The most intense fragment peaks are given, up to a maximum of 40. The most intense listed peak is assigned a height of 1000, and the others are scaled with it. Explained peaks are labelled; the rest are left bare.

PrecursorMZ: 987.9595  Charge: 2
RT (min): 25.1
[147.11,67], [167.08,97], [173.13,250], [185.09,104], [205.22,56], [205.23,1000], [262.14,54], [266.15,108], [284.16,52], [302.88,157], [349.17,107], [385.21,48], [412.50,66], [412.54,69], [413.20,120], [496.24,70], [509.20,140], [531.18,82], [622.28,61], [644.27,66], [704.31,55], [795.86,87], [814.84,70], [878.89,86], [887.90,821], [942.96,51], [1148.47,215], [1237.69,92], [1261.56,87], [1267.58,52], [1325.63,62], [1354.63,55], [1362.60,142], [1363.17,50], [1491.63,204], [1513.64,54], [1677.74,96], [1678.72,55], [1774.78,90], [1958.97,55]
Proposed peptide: no confident match

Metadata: The origin of the sample is Mus musculus. Heart lysates in RIPA buffer immunoprecipitated with anti-DBT, anti-MCCA or IgG on protein G beads; tryptic peptides analysed label-free by nanoLC C18 on Q Exactive HF, positive ESI, data-dependent acquisition. Sample details: treatment: anti-MCCA antibody pull-down. The protease here was trypsin. Which fragmentation method? HCD.